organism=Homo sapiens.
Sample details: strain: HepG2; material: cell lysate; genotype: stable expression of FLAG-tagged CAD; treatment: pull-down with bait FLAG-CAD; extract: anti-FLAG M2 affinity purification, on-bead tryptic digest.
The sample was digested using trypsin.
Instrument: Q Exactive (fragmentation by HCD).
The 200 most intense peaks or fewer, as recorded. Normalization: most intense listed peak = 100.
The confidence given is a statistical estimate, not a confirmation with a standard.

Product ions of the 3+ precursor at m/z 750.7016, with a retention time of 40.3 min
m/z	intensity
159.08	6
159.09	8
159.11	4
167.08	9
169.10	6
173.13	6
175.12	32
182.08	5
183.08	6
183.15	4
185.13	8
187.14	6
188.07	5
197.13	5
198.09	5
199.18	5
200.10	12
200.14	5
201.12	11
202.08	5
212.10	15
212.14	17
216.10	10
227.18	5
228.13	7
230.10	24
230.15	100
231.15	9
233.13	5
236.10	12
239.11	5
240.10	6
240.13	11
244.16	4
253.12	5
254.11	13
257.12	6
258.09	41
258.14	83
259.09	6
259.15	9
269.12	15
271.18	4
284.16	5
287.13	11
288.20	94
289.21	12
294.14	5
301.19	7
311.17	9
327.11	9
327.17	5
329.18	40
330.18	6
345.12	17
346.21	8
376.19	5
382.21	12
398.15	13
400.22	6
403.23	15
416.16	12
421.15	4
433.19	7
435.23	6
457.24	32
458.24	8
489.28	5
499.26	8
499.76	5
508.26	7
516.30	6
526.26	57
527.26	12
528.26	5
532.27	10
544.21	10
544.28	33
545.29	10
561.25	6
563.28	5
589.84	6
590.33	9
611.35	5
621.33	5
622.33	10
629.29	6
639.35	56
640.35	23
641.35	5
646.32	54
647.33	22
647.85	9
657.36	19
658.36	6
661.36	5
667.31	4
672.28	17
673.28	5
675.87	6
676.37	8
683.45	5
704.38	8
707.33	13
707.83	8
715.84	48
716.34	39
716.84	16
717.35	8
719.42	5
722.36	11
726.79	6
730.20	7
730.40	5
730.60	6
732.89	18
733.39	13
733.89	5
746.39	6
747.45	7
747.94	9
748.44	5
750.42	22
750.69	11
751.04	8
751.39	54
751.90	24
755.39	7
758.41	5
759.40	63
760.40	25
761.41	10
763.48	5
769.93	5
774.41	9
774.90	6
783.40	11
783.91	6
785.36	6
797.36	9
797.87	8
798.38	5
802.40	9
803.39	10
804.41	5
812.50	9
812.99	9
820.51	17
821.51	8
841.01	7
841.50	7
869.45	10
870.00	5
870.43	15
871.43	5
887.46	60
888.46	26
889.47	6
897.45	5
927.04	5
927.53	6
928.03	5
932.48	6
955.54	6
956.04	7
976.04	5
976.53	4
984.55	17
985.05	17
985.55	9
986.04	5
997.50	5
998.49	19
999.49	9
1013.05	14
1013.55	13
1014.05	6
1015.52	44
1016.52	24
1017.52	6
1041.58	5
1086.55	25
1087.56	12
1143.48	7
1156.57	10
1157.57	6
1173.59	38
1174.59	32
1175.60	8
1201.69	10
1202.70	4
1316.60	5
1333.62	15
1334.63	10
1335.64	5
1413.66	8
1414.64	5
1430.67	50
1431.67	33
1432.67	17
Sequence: [+57.0215]-SLAQSLYPC[+57.0215]SAQQLNEDLR
How sure: 65%
Runners-up: -
Measured neutral mass: 2249.083 Da
Fragment ions:
m/z 159.08: internal SA
m/z 173.13: internal SL-CO
m/z 175.12: y1
m/z 185.13: internal LA
m/z 198.09: internal QS-H2O
m/z 200.10: internal AQ
m/z 200.14: internal LN-CO
m/z 201.12: internal SL
m/z 216.10: internal QS
m/z 228.13: internal LN
m/z 230.10: internal PC[+57.0215]-CO
m/z 230.15: a2
m/z 231.15: a2 isotope
m/z 240.13: b2-H2O
m/z 257.12: internal QQ
m/z 258.09: internal PC[+57.0215]
m/z 258.14: b2
m/z 259.09: internal PC[+57.0215] isotope
m/z 259.15: b2 isotope
m/z 269.12: internal AQS-H2O
m/z 271.18: y2-NH3
m/z 287.13: internal AQS
m/z 288.20: y2
m/z 289.21: y2 isotope
m/z 301.19: a3
m/z 311.17: b3-H2O
m/z 327.11: internal PC[+57.0215]S-H2O
m/z 329.18: b3
m/z 330.18: b3 isotope
m/z 345.12: internal PC[+57.0215]S
m/z 400.22: internal LAQS
m/z 403.23: y3
m/z 416.16: internal PC[+57.0215]SA
m/z 421.15: internal YPC[+57.0215]
m/z 435.23: y7-H2O++
m/z 457.24: b4
m/z 458.24: b4 isotope
m/z 499.26: y8-H2O++
m/z 499.76: y8-H2O++ isotope
m/z 508.26: y8++
m/z 526.26: b5-H2O
m/z 527.26: b5-H2O isotope
m/z 528.26: b5-H2O 2nd isotope
m/z 532.27: y4
m/z 629.29: y5-NH3
m/z 639.35: b6-H2O
m/z 640.35: b6-H2O isotope
m/z 641.35: b6-H2O 2nd isotope
m/z 646.32: y5
m/z 657.36: b6
m/z 658.36: b6 isotope
m/z 667.31: y11++
m/z 672.28: internal PC[+57.0215]SAQQ
m/z 673.28: internal PC[+57.0215]SAQQ isotope
m/z 707.33: y12-NH3++
m/z 707.83: y12-NH3++ isotope
m/z 715.84: y12++
m/z 716.34: y12++ isotope
m/z 716.84: y12++ 2nd isotope
m/z 759.40: y6
m/z 760.40: y6 isotope
m/z 761.41: y6 2nd isotope
m/z 797.36: y13++
m/z 797.87: y13++ isotope
m/z 798.38: y13++ 2nd isotope
m/z 803.39: b7-NH3
m/z 869.45: y7-H2O
m/z 870.43: y7-NH3
m/z 871.43: y7-NH3 isotope
m/z 887.46: y7
m/z 888.46: y7 isotope
m/z 889.47: y7 2nd isotope
m/z 997.50: y8-H2O
m/z 998.49: y8-NH3
m/z 999.49: y8-NH3 isotope
m/z 1015.52: y8
m/z 1016.52: y8 isotope
m/z 1017.52: y8 2nd isotope
m/z 1086.55: y9
m/z 1087.56: y9 isotope
m/z 1173.59: y10
m/z 1174.59: y10 isotope
m/z 1175.60: y10 2nd isotope
m/z 1333.62: y11
m/z 1334.63: y11 isotope
m/z 1335.64: y11 2nd isotope
m/z 1430.67: y12
m/z 1431.67: y12 isotope
m/z 1432.67: y12 2nd isotope